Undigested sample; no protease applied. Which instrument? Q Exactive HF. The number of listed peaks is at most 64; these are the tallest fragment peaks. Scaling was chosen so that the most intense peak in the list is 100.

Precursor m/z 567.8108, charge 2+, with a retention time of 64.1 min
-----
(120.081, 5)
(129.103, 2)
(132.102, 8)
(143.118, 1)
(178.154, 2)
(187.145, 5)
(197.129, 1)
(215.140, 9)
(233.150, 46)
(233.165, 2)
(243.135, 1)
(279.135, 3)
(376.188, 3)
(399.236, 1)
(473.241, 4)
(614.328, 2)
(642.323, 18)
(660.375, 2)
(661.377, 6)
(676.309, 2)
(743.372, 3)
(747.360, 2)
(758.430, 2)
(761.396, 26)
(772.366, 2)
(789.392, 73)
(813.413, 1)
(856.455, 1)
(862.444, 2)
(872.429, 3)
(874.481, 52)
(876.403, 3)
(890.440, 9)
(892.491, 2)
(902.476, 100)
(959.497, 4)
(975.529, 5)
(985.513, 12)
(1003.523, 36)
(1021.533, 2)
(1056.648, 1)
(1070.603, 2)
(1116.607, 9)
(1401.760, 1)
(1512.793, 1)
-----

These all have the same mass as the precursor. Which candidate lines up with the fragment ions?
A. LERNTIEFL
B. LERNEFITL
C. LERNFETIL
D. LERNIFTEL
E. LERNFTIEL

B, sequence LERNEFITL. b and y ions matched: 8 for A, 10 for B, 8 for C, 7 for D and 8 for E.

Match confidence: firm, 99%
Assigned peaks: 120.08 immonium F; 132.10 y1; 215.14 a2; 233.15 y2; 243.14 b2; 399.24 b3; 614.33 a5; 642.32 b5; 761.40 a6; 772.37 b6-NH3; 789.39 b6; 874.48 y7-H2O; 892.49 y7; 902.48 b7; 975.53 a8; 985.51 b8-H2O; 1003.52 b8; 1021.53 y8